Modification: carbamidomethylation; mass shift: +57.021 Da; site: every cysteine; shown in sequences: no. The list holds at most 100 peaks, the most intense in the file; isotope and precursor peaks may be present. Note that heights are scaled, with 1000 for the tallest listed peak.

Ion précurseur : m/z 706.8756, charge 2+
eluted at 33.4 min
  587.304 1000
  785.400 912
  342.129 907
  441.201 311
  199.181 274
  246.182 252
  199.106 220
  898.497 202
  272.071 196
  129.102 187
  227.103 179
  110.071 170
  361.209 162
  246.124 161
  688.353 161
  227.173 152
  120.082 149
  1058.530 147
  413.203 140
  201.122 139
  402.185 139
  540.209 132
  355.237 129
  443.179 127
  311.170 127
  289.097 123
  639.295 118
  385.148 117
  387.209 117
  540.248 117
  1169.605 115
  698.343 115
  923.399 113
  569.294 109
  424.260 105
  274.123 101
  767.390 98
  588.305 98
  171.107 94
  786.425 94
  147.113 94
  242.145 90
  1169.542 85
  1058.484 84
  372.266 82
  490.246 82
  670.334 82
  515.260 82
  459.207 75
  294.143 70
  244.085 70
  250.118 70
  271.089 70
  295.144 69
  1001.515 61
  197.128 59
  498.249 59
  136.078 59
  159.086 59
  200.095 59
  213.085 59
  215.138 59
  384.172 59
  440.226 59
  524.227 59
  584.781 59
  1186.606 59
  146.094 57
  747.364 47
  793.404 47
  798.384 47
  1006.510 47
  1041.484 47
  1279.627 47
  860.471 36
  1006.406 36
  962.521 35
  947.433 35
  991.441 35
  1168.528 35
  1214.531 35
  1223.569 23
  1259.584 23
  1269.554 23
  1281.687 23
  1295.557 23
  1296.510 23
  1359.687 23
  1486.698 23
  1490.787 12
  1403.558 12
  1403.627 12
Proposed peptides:
1. LLQCLPTPEDVK (confidence 0.99)
Modifications: only the fixed ones
Molecular formula: C62H105N15O20S
Precursor mass error: -1.0 ppm
Explained intensity: 53%
Backbone bonds with an ion: 10 of 11
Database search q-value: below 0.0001
Organism: Oryctolagus cuniculus
Precursor neutral mass: 1411.737 Da
Order taken from the database: none
Peak assignments: y1-H2O at 129.102, y1 at 147.113, a2 at 199.181, b2 at 227.173, y2 at 246.182, int. PED at 342.129, b3 at 355.237, y3 at 361.209, int. PEDV at 441.201, int. TPED at 443.179, y4 at 490.246, b4 at 515.260, y5-H2O at 569.294, y10-H2O 2+ at 584.781, y5 at 587.304, y5 isotope at 588.305, int. PTPEDV at 639.295, y6-H2O at 670.334, y6 at 688.353, y7-H2O at 767.390, y7 at 785.400, y8 at 898.497, y9-NH3 at 1041.484, y9 at 1058.530, y10-NH3 at 1169.542

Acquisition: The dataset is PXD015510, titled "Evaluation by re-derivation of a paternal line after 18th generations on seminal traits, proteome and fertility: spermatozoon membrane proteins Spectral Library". Source organism: Oryctolagus cuniculus cuniculus. The sample: strain: paternal line R; material: spermatozoa. Proteolysis: trypsin. What were the spectra measured on? TripleTOF 5600.